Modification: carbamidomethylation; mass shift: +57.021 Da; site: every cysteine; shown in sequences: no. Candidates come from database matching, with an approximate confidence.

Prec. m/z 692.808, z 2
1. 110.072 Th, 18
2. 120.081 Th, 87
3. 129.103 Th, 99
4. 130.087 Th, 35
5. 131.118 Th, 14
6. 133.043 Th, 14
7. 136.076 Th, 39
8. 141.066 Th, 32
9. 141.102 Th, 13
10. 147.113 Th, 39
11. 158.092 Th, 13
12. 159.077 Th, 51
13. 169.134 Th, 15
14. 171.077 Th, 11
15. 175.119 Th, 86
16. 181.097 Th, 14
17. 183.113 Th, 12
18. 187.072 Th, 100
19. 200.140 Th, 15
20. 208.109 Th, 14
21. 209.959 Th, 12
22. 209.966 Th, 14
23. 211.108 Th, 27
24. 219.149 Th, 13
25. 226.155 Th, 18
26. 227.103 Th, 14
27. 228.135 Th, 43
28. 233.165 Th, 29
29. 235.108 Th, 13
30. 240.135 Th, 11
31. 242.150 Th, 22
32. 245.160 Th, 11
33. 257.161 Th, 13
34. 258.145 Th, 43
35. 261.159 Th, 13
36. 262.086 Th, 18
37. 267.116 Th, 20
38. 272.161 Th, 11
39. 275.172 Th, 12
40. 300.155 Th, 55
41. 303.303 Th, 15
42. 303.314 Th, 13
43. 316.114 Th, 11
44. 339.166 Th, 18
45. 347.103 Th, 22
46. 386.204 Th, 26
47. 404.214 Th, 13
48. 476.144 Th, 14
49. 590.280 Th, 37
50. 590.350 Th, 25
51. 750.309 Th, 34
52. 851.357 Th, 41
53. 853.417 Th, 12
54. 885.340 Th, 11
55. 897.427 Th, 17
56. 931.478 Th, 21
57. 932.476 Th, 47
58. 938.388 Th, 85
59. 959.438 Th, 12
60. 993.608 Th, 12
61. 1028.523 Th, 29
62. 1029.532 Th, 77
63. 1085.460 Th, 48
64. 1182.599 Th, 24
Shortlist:
1. GEIFSTCGEEQK 99%
Chemical formula: C57H89N15O23S
Calculated mass: 1383.5976 Da
Explained intensity: 50%
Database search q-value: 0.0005
Source protein: Microtubule-actin cross-linking factor 1, isoforms 6/7 (Macf1, Q69ZZ9)
Neutral mass: 1383.601 Da
Residues whose order the peaks leave open: G1-E2, G8-E9
Annotation:
1. 110.072 Th, 18 [n/a]
2. 120.081 Th, 87 [Imm-F]
3. 129.103 Th, 99 [y1-18]
4. 130.087 Th, 35 [y1-17]
5. 131.118 Th, 14 [n/a]
6. 133.043 Th, 14 [Imm-C(cam)]
7. 136.076 Th, 39 [n/a]
8. 141.066 Th, 32 [n/a]
9. 141.102 Th, 13 [n/a]
10. 147.113 Th, 39 [y1]
11. 158.092 Th, 13 [n/a]
12. 159.077 Th, 51 [a2]
13. 169.134 Th, 15 [n/a]
14. 171.077 Th, 11 [n/a]
15. 175.119 Th, 86 [n/a]
16. 181.097 Th, 14 [n/a]
17. 183.113 Th, 12 [n/a]
18. 187.072 Th, 100 [b2]
19. 200.140 Th, 15 [n/a]
20. 208.109 Th, 14 [n/a]
21. 209.959 Th, 12 [n/a]
22. 209.966 Th, 14 [n/a]
23. 211.108 Th, 27 [n/a]
24. 219.149 Th, 13 [n/a]
25. 226.155 Th, 18 [n/a]
26. 227.103 Th, 14 [n/a]
27. 228.135 Th, 43 [n/a]
28. 233.165 Th, 29 [n/a]
29. 235.108 Th, 13 [n/a]
30. 240.135 Th, 11 [n/a]
31. 242.150 Th, 22 [n/a]
32. 245.160 Th, 11 [n/a]
33. 257.161 Th, 13 [y2-18]
34. 258.145 Th, 43 [y2-17]
35. 261.159 Th, 13 [n/a]
36. 262.086 Th, 18 [n/a]
37. 267.116 Th, 20 [n/a]
38. 272.161 Th, 11 [a3]
39. 275.172 Th, 12 [y2]
40. 300.155 Th, 55 [b3]
41. 303.303 Th, 15 [n/a]
42. 303.314 Th, 13 [n/a]
43. 316.114 Th, 11 [int GEE]
44. 339.166 Th, 18 [n/a]
45. 347.103 Th, 22 [int CGE]
46. 386.204 Th, 26 [y3-18]
47. 404.214 Th, 13 [y3]
48. 476.144 Th, 14 [int CGEE]
49. 590.280 Th, 37 [y5]
50. 590.350 Th, 25 [n/a]
51. 750.309 Th, 34 [y6]
52. 851.357 Th, 41 [y7]
53. 853.417 Th, 12 [n/a]
54. 885.340 Th, 11 [n/a]
55. 897.427 Th, 17 [n/a]
56. 931.478 Th, 21 [n/a]
57. 932.476 Th, 47 [n/a]
58. 938.388 Th, 85 [y8]
59. 959.438 Th, 12 [n/a]
60. 993.608 Th, 12 [n/a]
61. 1028.523 Th, 29 [n/a]
62. 1029.532 Th, 77 [n/a]
63. 1085.460 Th, 48 [y9]
64. 1182.599 Th, 24 [n/a]

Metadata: Species of origin: Mus musculus. Recorded for this sample: strain: C57BL/6J; material: isolated lung alveolar type 2 cells; genotype: Sftpc I73T knock-in (I73T/CreERT). The digestion used trypsin. MS/MS on Q Exactive HF, fragmentation by HCD.